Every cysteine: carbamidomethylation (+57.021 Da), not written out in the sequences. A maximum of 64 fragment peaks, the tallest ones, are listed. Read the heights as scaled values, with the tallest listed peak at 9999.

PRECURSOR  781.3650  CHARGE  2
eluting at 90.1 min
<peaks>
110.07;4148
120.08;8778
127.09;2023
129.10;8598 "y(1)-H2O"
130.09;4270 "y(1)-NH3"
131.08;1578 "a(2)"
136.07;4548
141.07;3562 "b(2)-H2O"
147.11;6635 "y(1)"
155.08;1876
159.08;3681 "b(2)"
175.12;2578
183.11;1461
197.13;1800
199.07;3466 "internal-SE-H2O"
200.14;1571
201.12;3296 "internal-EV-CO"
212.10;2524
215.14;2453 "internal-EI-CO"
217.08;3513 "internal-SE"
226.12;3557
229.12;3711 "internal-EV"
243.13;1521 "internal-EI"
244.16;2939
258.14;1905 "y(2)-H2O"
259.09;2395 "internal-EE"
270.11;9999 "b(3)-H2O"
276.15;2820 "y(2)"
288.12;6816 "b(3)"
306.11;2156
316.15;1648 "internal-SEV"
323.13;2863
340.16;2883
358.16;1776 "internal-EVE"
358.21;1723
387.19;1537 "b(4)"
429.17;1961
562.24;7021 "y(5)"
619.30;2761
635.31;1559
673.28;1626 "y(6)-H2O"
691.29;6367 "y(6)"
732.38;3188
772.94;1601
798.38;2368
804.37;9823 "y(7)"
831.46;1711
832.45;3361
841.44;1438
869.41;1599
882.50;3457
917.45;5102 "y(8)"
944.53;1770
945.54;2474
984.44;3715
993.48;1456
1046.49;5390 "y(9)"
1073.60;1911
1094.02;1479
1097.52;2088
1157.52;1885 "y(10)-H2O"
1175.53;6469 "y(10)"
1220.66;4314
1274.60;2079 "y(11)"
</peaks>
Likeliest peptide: ASEVEEILEGNDEK (99%)
Modifications: none | Chemical formula: C64H104N16O29 | Share of listed intensity explained: 57% | Cleavages seen: 10 of 13 | Protein's organism: Sparus aurata | Measured neutral mass: 1560.715 Da

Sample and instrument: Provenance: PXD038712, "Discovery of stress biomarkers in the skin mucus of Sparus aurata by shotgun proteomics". organism=Sparus aurata. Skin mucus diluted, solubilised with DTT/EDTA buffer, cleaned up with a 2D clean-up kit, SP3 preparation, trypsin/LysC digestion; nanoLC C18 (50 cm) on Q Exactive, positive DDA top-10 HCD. Protease used: trypsin. Instrument for these spectra: Q Exactive.